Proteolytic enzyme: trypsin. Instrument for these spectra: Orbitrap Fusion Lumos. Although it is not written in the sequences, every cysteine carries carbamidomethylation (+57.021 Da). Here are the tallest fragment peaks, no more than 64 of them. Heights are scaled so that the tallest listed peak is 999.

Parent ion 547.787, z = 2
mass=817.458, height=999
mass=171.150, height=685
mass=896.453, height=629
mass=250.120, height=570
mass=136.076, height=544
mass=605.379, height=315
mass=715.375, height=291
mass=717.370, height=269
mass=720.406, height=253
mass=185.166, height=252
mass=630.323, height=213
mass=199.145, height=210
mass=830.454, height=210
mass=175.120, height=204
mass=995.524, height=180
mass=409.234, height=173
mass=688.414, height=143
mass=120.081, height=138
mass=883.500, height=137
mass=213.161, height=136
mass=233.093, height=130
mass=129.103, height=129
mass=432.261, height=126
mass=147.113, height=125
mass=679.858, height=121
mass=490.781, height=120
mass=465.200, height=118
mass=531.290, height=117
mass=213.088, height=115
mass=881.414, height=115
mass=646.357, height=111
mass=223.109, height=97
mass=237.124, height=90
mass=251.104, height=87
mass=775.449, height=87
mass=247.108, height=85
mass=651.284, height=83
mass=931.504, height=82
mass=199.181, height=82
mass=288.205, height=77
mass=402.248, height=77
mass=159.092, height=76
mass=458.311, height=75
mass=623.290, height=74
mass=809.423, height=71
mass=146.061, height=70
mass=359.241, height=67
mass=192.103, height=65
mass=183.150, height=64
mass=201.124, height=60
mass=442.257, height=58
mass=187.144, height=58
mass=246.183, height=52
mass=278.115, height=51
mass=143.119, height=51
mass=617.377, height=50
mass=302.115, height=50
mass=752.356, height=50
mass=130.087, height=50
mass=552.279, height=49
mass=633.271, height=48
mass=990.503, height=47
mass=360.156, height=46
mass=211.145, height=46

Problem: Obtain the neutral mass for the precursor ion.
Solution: Multiplying (m/z − 1.00728) by 2 gives a neutral mass of 1093.559 Da.

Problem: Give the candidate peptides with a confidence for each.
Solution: YTLWEGGIR
Assignment confidence: confident

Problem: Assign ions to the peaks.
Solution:
mz,ion
136.076,immonium Y
159.092,immonium W
175.120,y1
237.124,a2
247.108,b2-H2O
288.205,y2
402.248,y4
531.290,y5
717.370,y6
830.454,y7
931.504,y8

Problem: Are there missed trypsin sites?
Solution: None were missed.

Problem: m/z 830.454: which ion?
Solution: The annotation at m/z 830.454 is y7, which stands for the last 7 residues (LWEGGIR), charge 1+.